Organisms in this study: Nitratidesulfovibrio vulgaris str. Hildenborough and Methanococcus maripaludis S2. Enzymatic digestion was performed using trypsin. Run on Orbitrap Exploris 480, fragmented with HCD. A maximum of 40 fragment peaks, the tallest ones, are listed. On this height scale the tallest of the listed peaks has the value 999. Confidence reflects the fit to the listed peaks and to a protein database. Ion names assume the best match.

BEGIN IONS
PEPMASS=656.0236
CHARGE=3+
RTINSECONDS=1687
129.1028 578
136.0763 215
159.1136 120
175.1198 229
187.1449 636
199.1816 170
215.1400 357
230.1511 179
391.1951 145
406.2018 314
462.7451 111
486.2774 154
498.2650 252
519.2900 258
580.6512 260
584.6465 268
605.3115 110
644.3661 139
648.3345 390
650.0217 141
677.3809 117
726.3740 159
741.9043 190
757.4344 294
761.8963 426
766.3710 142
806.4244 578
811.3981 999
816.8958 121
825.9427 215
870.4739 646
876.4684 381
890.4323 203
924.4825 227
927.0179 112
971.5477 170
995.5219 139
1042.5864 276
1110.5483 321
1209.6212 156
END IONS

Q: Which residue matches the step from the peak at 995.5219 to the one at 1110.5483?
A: Gap: 115.0264 | Match: aspartate (D) | Residue mass: 115.0269

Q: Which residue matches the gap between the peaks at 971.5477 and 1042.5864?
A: Delta = 71.0387; match: alanine (A) (residue mass 71.0371).

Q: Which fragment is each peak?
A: y1 +R 175.1198 | y3 +TD 391.1951 | y4 +K 519.2900 | y5 +E 648.3345 | y6 +Y 811.3981 | y6++ 406.2018 | y7 +I 924.4825 | y7++ 462.7451 | y8 +A 995.5219 | y8++ 498.2650 | y9 +D 1110.5483 | y10 +V 1209.6212 | y10++ 605.3115 | y12++ +EI 726.3740 | y13++ +A 761.8963 | y14++ +K 825.9427 | y15++ +T 876.4684 | y15+++ 584.6465 | b2 +TL 215.1400 | b6 644.3661 | b9 +IVD 971.5477 | b9++ 486.2774 | b10 +A 1042.5864 | a2 187.1449 | parent-H2O+++ 650.0217 | internal-TK 230.1511 | imm Y 136.0763

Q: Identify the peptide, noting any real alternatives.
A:
  TLTKAEIVDAIYEKTDR [99%]